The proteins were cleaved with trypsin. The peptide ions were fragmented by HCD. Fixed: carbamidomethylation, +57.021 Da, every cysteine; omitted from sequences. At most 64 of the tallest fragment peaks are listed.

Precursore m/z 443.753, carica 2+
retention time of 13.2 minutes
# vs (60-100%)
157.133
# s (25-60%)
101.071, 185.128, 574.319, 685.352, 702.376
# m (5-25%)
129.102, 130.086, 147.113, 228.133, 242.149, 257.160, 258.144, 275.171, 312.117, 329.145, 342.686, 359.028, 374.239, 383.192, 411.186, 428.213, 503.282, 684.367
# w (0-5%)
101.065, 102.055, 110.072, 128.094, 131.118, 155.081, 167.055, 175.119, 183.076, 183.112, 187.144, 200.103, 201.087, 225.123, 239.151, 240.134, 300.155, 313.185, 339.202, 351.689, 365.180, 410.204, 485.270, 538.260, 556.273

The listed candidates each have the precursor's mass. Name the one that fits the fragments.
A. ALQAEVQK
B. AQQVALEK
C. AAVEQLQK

ALQAEVQK, candidate A. Matched b and y ions by option: 9 for A, 2 for B and 3 for C.

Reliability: very strong
Annotated peaks:
| m/z | ion |
|---|---|
| 101.071 | imm. Q |
| 102.055 | imm. E |
| 129.102 | y1-H2O |
| 130.086 | y1-NH3 |
| 147.113 | y1 |
| 157.133 | a2 |
| 183.076 | int. AE-H2O |
| 185.128 | b2 |
| 200.103 | int. QA |
| 201.087 | int. AE |
| 228.133 | int. VQ |
| 242.149 | int. LQ |
| 257.160 | y2-H2O |
| 258.144 | y2-NH3 |
| 275.171 | y2 |
| 300.155 | int. AEV |
| 313.185 | b3 |
| 329.145 | int. QAE |
| 342.686 | y6-H2O^2 |
| 351.689 | y6^2 |
| 374.239 | y3 |
| 428.213 | int. QAEV |
| 485.270 | y4-H2O |
| 503.282 | y4 |
| 574.319 | y5 |
| 684.367 | y6-H2O |
| 685.352 | y6-NH3 |
| 702.376 | y6 |